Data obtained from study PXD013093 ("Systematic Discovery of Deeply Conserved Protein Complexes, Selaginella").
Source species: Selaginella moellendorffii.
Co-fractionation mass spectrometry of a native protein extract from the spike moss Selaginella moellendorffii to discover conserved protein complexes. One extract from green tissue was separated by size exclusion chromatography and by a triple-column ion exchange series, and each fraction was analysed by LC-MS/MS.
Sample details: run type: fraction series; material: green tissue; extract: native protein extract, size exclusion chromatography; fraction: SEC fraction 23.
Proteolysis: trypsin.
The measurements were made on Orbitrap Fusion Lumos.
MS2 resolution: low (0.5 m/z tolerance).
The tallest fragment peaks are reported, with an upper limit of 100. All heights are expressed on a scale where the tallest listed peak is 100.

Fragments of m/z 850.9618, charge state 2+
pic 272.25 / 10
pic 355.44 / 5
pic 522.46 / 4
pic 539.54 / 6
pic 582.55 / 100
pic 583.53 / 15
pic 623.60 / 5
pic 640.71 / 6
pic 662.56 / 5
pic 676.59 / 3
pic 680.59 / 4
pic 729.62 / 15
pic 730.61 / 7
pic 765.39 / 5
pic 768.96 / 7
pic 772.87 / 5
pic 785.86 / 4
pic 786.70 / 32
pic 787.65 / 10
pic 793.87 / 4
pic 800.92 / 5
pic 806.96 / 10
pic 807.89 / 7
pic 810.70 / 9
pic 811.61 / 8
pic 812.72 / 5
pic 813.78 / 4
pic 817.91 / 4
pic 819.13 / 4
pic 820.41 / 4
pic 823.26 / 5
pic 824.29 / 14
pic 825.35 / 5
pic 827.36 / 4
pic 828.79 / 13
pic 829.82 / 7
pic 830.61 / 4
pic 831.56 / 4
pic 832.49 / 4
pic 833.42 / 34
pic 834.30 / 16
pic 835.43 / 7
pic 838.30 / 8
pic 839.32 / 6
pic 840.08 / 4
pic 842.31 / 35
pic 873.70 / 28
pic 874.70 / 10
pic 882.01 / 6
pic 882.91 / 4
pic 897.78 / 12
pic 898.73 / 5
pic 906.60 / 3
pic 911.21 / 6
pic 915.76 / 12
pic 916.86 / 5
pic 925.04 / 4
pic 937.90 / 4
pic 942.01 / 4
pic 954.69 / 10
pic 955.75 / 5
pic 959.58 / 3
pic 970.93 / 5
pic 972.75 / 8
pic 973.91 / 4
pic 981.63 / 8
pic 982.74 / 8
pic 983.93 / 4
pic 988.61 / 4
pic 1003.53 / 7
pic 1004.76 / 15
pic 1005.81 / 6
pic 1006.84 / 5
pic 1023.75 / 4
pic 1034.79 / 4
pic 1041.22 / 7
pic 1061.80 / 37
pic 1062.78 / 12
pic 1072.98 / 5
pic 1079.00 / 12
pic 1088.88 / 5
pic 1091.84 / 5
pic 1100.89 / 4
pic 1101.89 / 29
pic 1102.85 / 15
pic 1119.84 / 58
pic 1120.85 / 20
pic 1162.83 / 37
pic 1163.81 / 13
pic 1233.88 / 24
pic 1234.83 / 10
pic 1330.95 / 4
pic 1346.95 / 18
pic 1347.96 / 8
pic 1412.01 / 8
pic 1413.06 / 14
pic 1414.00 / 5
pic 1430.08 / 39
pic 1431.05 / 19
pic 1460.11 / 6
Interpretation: QLILATGMSGFPNVPR
Est. probability: 99%
Chemical formula: C76H125N21O21S | Precursor mass error: +0.6 ppm | Bond coverage: 12 of 15 | Precursor neutral mass: 1699.909 Da
Fragment annotation: y5 at 582.55 | y6 +F at 729.62 | y7 +G at 786.70 | y8 +S at 873.70 | y9 +M at 1004.76 | y10 +G at 1061.80 | y11 +T at 1162.83 | y12 +A at 1233.88 | y13 +L at 1346.95 | y14 +I at 1460.11 | b3 +QLI at 355.44 | b5 +LA at 539.54 | b6 +T at 640.71 | b8 +GM at 828.79 | b9 +S at 915.76 | b10 +G at 972.75 | b11 +F at 1119.84 | b13 +PN at 1330.95 | b14 +V at 1430.08 | b6-NH3 at 623.60 | b7-NH3 at 680.59 | b8-H2O at 810.70 | b9-H2O at 897.78 | b10-H2O at 954.69 | b11-H2O at 1101.89 | b14-H2O at 1412.01 | b14-NH3 at 1413.06 | a11 at 1091.84 | prec-H2O++ at 842.31 | y5 13C at 583.53 | y7 13C at 787.65 | b8 13C at 829.82 | y8 13C at 874.70 | b9 13C at 916.86 | b10 13C at 973.91 | y9 13C at 1005.81 | y10 13C at 1062.78 | b11 13C at 1120.85 | y11 13C at 1163.81 | y12 13C at 1234.83 | y13 13C at 1347.96 | b14-NH3 13C at 1414.00 | b14 13C at 1431.05